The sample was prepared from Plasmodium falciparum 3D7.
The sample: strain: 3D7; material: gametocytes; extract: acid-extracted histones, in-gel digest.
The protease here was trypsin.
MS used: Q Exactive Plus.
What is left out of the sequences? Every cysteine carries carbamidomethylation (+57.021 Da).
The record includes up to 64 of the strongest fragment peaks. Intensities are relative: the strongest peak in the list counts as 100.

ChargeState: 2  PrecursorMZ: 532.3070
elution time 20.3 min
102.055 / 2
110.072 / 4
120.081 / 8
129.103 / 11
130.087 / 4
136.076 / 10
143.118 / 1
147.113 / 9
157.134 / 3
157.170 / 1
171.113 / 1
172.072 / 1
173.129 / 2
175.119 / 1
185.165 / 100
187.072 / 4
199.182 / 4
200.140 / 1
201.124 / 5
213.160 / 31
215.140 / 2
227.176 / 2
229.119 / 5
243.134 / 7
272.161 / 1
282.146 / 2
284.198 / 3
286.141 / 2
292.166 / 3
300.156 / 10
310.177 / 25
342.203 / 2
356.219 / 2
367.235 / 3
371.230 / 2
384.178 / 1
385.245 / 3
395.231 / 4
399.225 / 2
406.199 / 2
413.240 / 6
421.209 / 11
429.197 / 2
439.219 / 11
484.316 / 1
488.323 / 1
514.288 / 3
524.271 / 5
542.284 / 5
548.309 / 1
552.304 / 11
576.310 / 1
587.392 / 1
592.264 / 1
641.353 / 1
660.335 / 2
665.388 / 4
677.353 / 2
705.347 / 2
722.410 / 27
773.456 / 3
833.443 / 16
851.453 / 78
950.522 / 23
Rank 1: IVEGLLEYK
Match probability: 99%
Modifications: none
Formula: C50H82N10O15
Calculated monoisotopic mass: 1062.5961 Da
Precursor error: +3.1 ppm
Explained intensity: 87%
Cleavages seen: 8 of 8
Species: Plasmodium falciparum
Measured neutral mass: 1062.599 Da
Ion assignments: [(102.055, "imm E"), (129.103, "y1-H2O"), (130.087, "y1-NH3"), (136.076, "imm Y"), (143.118, "internal-GL-CO"), (147.113, "y1"), (171.113, "internal-GL"), (185.165, "a2"), (187.072, "internal-EG"), (199.182, "internal-LL-CO"), (201.124, "internal-VE-CO"), (213.160, "b2"), (215.140, "internal-LE-CO"), (227.176, "internal-LL"), (229.119, "internal-VE"), (243.134, "internal-LE"), (282.146, "internal-EGL-H2O"), (284.198, "internal-GLL"), (286.141, "internal-VEG"), (292.166, "y2-H2O"), (300.156, "internal-EGL"), (310.177, "y2"), (342.203, "b3"), (356.219, "internal-LLE"), (371.230, "a4"), (399.225, "b4"), (406.199, "internal-LEY"), (413.240, "internal-EGLL"), (421.209, "y3-H2O"), (439.219, "y3"), (552.304, "y4"), (665.388, "y5"), (722.410, "y6"), (833.443, "y7-H2O"), (851.453, "y7"), (950.522, "y8")]